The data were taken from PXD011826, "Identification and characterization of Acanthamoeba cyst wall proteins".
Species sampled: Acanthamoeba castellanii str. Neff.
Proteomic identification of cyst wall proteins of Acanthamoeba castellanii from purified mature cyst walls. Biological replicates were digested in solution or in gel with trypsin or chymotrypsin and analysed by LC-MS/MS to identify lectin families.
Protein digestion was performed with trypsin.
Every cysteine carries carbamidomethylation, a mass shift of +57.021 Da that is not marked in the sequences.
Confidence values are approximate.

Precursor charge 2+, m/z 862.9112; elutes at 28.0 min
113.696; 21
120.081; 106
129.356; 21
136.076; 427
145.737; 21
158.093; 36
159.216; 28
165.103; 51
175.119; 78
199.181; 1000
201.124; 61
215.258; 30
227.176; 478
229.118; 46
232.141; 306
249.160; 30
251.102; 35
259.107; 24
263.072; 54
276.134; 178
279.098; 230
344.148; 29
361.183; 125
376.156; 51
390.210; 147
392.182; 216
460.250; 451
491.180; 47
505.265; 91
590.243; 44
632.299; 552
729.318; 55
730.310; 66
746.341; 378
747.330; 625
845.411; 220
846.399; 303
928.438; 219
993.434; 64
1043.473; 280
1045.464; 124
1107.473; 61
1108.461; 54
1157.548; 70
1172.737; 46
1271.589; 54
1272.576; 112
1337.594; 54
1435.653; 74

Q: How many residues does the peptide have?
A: Length: 15 residues.

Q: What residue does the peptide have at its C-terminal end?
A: R (arginine).

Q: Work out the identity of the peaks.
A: 175.119 is y1 | 232.141 is y2 | 361.183 is y3 | 460.250 is y4 | 632.299 is y6 | 746.341 is y7 | 845.411 is y8 | 1107.473 is y10 | 227.176 is b2 | 505.265 is b4 | 158.093 is y1-NH3 | 729.318 is y7-NH3 | 1043.473 is y10-CH4SO | 1271.589 is y12-CH4SO | 199.181 is a2 | 201.124 is internal DL-CO | 229.118 is internal DL | 251.102 is internal YD-CO | 263.072 is internal DM[Oxidation] | 279.098 is internal YD | 376.156 is internal LDM[Oxidation] | 392.182 is internal IYD | 491.180 is internal DLDM[Oxidation] | 136.076 is imm. Y

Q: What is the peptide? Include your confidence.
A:
  LIYDLDM[Oxidation]VNGDVEGR - 99%